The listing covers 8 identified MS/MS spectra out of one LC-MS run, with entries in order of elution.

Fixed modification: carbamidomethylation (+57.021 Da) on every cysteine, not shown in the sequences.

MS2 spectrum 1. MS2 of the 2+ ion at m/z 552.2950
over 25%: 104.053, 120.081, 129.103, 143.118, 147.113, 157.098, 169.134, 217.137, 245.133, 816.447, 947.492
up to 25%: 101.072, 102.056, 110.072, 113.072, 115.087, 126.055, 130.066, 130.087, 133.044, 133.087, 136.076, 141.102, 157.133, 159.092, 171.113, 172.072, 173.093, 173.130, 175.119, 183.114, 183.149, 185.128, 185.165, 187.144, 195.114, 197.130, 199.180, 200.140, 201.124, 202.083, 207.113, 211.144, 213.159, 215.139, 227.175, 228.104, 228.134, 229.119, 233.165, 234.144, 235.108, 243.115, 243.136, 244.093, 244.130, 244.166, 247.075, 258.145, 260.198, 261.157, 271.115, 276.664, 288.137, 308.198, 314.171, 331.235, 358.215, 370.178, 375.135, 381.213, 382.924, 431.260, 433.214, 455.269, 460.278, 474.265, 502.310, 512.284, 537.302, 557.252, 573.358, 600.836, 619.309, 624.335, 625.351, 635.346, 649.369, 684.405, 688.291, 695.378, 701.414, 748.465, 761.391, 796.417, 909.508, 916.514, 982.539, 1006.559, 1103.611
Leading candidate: (+43.01)-LMDQLEALK 99%
Formula: C47H82N12O16S | Intensity explained: 39% | Protein's organism: Homo sapiens
Matched peaks: 147.113: y1; 260.198: y2; 331.235: y3; 460.278: y4; 573.358: y5; 701.414: y6; 816.447: y7; 947.492: y8; 157.098: b1; 288.137: b2; 130.087: y1-NH3; 129.103: a1; 314.171: internal LEA; 375.135: internal MDQ; 101.072: imm(Q); 102.056: imm(E); 104.053: imm(M)

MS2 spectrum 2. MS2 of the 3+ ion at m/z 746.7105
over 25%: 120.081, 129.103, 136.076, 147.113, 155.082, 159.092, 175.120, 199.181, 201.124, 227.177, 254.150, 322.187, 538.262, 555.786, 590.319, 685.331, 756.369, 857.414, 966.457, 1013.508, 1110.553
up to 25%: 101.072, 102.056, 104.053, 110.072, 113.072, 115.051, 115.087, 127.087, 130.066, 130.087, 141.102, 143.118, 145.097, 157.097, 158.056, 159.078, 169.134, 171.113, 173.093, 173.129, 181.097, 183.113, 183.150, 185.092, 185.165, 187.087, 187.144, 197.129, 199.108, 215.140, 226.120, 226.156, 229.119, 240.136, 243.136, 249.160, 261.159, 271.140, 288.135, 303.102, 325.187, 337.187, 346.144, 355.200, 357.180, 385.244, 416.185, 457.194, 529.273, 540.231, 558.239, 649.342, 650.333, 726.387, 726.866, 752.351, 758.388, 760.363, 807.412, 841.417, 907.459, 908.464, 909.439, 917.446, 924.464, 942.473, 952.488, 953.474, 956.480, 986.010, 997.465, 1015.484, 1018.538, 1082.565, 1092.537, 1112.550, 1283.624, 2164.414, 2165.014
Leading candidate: LLGTPTEETWPGVTAFSEFR 99%
Formula: C103H152N24O32 | Intensity explained: 62% | Protein's organism: Homo sapiens
Matched peaks: 175.120: y1; 322.187: y2; 226.120: y3^2; 538.262: y4; 685.331: y5; 756.369: y6; 857.414: y7; 956.480: y8; 1013.508: y9; 1110.553: y10; 555.786: y10^2; 227.177: b2; 385.244: b4; 841.417: b8; 942.473: b9; 1092.537: y10-H2O; 997.465: y18-H2O^2; 924.464: b9-H2O; 199.181: a2; 127.087: internal PG-CO; 129.103: internal GV-CO; 143.118: internal LG-CO; 145.097: internal TA-CO; 155.082: internal PG; 157.097: internal GV; 159.078: internal GT; 171.113: internal LG; 173.093: internal TA; 173.129: internal VT-CO; 181.097: internal TP-H2O; 183.113: internal VT-H2O; 199.108: internal TP; 201.124: internal VT; 254.150: internal PGV; 288.135: internal TW; 355.200: internal PGVT; 357.180: internal GTPT; 457.194: internal PTEE; 558.239: internal PTEET; 102.056: imm(E); 120.081: imm(F); 159.092: imm(W)

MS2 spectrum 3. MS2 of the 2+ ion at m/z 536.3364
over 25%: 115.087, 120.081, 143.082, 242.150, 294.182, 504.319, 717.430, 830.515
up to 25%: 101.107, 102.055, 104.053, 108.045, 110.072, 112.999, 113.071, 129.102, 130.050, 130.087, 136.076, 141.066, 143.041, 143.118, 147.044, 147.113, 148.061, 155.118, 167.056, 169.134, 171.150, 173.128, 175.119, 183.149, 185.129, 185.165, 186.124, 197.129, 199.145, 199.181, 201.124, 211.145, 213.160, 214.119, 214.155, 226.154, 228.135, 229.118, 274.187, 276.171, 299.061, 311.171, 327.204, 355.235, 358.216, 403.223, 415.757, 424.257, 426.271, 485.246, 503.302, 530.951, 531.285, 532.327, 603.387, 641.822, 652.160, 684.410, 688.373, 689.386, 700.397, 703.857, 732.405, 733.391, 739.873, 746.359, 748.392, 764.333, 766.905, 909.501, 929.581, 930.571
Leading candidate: (+43.01)-VVINVPIFK 99%
Formula: C52H86N12O12 | Intensity explained: 81% | Protein's organism: Homo sapiens
Matched peaks: 147.113: y1; 294.182: y2; 504.319: y4; 603.387: y5; 717.430: y6; 830.515: y7; 415.757: y7^2; 929.581: y8; 143.082: b1; 242.150: b2; 355.235: b3; 129.102: y1-H2O; 130.087: y1-NH3; 276.171: y2-H2O; 700.397: y6-NH3; 115.087: a1; 214.155: a2; 169.134: internal VP-CO; 183.149: internal PI-CO; 185.165: internal VI-CO; 186.124: internal NV-CO; 197.129: internal VP; 211.145: internal PI; 213.160: internal VI; 214.119: internal NV; 228.135: internal IN; 311.171: internal NVP; 327.204: internal VIN; 424.257: internal INVP; 426.271: internal VINV; 101.107: imm(K); 120.081: imm(F)

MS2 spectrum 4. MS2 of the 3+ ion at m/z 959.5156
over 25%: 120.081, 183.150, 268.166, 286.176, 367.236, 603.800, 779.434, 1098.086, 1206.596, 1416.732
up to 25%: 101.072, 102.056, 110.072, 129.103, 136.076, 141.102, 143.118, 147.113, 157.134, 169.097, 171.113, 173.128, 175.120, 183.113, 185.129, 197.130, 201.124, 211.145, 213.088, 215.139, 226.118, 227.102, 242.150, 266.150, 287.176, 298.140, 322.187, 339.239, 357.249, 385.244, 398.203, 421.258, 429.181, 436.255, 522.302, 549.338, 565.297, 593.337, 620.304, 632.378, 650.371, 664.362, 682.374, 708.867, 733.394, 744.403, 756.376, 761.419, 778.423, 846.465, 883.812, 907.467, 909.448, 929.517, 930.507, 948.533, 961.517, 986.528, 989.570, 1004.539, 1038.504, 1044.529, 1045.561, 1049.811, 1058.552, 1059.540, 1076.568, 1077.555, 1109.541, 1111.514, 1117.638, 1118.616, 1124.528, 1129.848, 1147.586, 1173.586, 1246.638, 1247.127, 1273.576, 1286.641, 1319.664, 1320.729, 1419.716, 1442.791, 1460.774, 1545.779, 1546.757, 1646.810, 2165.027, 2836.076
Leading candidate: LATVPAEPPAGLLTEPLPAMEQQTVFR 99%
Formula: C130H210N32O39S | Intensity explained: 73% | Protein's organism: Homo sapiens
Matched peaks: 175.120: y1; 322.187: y2; 421.258: y3; 522.302: y4; 650.371: y5; 778.423: y6; 907.467: y7; 1038.504: y8; 1109.541: y9; 1206.596: y10; 603.800: y10^2; 1319.664: y11; 1416.732: y12; 708.867: y12^2; 1545.779: y13; 1646.810: y14; 1098.086: y20^2; 1246.638: y23^2; 185.129: b2; 286.176: b3; 385.244: b4; 682.374: b7; 779.434: b8; 1004.539: b11; 1117.638: b12; 1460.774: b15; 268.166: b3-H2O; 367.236: b4-H2O; 664.362: b7-H2O; 761.419: b8-H2O; 929.517: b10-H2O; 986.528: b11-H2O; 1442.791: b15-H2O; 157.134: a2; 357.249: a4; 141.102: internal PA-CO; 143.118: internal GL-CO; 169.097: internal PA; 171.113: internal GL; 173.128: internal TV-CO; 183.113: internal TV-H2O; 183.150: internal PL-CO; 197.130: internal VP; 201.124: internal TV; 211.145: internal PL; 215.139: internal LT; 226.118: internal PAG; 227.102: internal EP; 242.150: internal AGL; 266.150: internal PPA; 298.140: internal PAE; 429.181: internal PAME; 436.255: internal PPAGL; 549.338: internal PPAGLL; 101.072: imm(Q); 102.056: imm(E); 120.081: imm(F)

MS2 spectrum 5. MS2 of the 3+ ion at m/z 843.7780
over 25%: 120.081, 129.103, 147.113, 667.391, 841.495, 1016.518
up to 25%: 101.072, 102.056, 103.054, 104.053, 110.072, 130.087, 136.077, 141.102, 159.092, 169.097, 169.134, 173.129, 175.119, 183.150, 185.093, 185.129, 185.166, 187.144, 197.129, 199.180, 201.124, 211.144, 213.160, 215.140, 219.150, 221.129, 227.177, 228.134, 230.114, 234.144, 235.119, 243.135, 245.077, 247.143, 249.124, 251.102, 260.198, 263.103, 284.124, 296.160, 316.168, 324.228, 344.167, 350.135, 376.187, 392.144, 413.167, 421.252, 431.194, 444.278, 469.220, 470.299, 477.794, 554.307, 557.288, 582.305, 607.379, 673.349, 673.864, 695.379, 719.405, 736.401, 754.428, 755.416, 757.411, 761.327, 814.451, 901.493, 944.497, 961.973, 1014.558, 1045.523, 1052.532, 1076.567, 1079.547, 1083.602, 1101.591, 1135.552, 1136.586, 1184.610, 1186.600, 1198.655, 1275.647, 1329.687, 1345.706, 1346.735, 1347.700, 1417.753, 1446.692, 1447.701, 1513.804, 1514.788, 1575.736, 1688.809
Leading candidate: (+43.01)-GSRPLLSFDPAFDELPHYALLK 99%
Formula: C118H177N29O33 | Intensity explained: 70% | Protein's organism: Homo sapiens
Matched peaks: 147.113: y1; 260.198: y2; 187.144: y3^2; 607.379: y5; 841.495: y7; 421.252: y7^2; 477.794: y8^2; 1083.602: y9; 1198.655: y10; 1345.706: y11; 673.349: y11^2; 1513.804: y13; 757.411: y13^2; 344.167: b3; 554.307: b5; 667.391: b6; 754.428: b7; 901.493: b8; 1016.518: b9; 557.288: b10^2; 1184.610: b11; 1446.692: b13; 1575.736: b14; 1688.809: b15; 961.973: b17^2; 1135.552: b20^2; 129.103: y1-H2O; 130.087: y1-NH3; 736.401: b7-H2O; 316.168: a3; 141.102: internal PA-CO; 169.097: internal PA; 173.129: internal LS-CO; 183.150: internal PL-CO; 185.129: internal AL; 199.180: internal LL-CO; 201.124: internal LS; 211.144: internal PL; 215.140: internal EL-CO; 227.177: internal LL; 235.119: internal PH; 243.135: internal EL; 245.077: internal DE; 263.103: internal FD; 284.124: internal DPA; 324.228: internal PLL; 350.135: internal SFD; 392.144: internal FDE; 431.194: internal FDPA; 469.220: internal PHYA; 582.305: internal PHYAL; 102.056: imm(E); 110.072: imm(H); 120.081: imm(F); 136.077: imm(Y); 1447.701: b13 M+1

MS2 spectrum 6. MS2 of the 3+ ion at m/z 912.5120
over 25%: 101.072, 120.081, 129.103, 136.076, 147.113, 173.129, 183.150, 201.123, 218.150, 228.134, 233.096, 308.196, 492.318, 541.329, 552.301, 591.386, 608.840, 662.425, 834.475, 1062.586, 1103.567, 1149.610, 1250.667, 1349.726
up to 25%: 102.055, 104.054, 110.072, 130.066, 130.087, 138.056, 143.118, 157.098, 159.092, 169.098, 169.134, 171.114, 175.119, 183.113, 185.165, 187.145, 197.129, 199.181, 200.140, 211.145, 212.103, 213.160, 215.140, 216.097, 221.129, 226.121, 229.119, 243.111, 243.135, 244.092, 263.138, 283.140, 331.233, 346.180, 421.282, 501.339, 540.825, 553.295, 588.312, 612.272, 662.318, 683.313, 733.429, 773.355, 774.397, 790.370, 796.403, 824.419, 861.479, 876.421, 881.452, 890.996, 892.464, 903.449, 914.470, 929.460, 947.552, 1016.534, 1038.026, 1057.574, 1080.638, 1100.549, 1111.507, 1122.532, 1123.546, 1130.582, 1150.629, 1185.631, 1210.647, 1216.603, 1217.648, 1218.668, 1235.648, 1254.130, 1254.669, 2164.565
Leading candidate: VAPPLIAPNASQNLVTSDLTTMGLIAK 99%
Formula: C121H207N31O38S | Intensity explained: 37% | Protein's organism: Homo sapiens
Matched peaks: 147.113: y1; 218.150: y2; 331.233: y3; 501.339: y5; 733.429: y7; 834.475: y8; 947.552: y9; 1062.586: y10; 1149.610: y11; 1250.667: y12; 1349.726: y13; 171.114: b2; 591.386: b6; 662.425: b7; 129.103: y1-H2O; 130.087: y1-NH3; 200.140: y2-H2O; 201.123: y2-NH3; 143.118: a2; 283.140: internal APN; 308.196: internal PPL; 421.282: internal PPLI; 492.318: internal PPLIA; 612.272: internal PNASQN; 101.072: imm(Q); 104.054: imm(M)

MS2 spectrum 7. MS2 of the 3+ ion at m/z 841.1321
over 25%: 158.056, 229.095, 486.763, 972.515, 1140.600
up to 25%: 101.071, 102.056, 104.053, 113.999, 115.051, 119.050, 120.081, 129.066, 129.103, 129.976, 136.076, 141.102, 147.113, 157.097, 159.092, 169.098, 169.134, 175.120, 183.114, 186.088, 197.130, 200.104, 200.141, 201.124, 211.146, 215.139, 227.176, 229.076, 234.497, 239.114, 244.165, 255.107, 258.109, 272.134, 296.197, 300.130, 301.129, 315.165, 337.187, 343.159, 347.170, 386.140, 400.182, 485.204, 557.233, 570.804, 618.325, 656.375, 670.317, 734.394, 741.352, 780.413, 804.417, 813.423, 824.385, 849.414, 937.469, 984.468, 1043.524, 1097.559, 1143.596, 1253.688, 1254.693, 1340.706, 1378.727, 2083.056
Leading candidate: (+43.01)-NAAQELATLLLSLPAPASVQQQSK 99%
Formula: C109H185N31O37 | Intensity explained: 71% | Protein's organism: Homo sapiens
Matched peaks: 147.113: y1; 618.325: y5; 804.417: y7; 972.515: y9; 486.763: y9^2; 1140.600: y11; 570.804: y11^2; 1253.688: y12; 1340.706: y13; 158.056: b1; 229.095: b2; 300.130: b3; 557.233: b5; 670.317: b6; 741.352: b7; 129.103: y1-H2O; 824.385: b8-H2O; 937.469: b9-H2O; 272.134: a3; 141.102: internal PA-CO; 169.098: internal PA; 183.114: internal LS-H2O; 197.130: internal TL-H2O; 200.104: internal AQ; 201.124: internal LS; 211.146: internal LP; 215.139: internal TL; 227.176: internal LL; 258.109: internal QE; 315.165: internal SVQ; 337.187: internal PAPA; 400.182: internal AAQE; 101.071: imm(Q); 102.056: imm(E); 1254.693: y12 M+1

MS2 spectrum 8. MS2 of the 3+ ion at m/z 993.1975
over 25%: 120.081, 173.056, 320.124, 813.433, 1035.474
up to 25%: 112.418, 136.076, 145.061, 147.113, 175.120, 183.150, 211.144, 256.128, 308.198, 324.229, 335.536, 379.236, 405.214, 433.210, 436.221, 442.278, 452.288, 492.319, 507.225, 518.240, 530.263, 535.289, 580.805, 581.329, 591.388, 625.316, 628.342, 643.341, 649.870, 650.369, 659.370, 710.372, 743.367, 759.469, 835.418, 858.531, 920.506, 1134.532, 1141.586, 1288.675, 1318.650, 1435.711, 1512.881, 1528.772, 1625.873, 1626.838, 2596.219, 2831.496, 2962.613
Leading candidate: (+43.01)-EFLPILQEEPLPPLALVPFTEEEQR 90%
Formula: C138H213N31O42 | Intensity explained: 74% | Protein's organism: Homo sapiens
Matched peaks: 175.120: y1; 1035.474: y8; 518.240: y8^2; 1134.532: y9; 1318.650: y11; 1625.873: y14; 813.433: y14^2; 173.056: b1; 320.124: b2; 433.210: b3; 530.263: b4; 643.341: b5; 145.061: a1; 405.214: a3; 183.150: internal LP-CO; 211.144: internal LP; 308.198: internal PLP; 324.229: internal LPI; 379.236: internal PPLA; 452.288: internal PILQ; 492.319: internal PPLAL; 581.329: internal PILQE; 591.388: internal PPLALV; 710.372: internal PILQEE; 120.081: imm(F)

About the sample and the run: Origin (species): Homo sapiens. The sample: material: cell line; strain: IGROV1CP. Enzyme used for proteolysis: trypsin. Acquired with HCD fragmentation.